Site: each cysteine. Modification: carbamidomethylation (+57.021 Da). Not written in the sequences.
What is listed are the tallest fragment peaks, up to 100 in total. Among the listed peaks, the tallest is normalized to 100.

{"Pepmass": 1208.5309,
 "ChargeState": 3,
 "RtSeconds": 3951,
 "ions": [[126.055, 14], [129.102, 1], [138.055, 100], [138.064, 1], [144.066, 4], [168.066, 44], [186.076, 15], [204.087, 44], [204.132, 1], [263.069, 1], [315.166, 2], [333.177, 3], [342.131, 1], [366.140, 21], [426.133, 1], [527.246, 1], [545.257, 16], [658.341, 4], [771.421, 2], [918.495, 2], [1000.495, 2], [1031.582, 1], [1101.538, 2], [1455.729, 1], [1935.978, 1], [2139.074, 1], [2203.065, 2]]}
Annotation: none
Peptide call: no confident match

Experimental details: Proteolysis: trypsin. How were the spectra acquired? On Q Exactive, using HCD.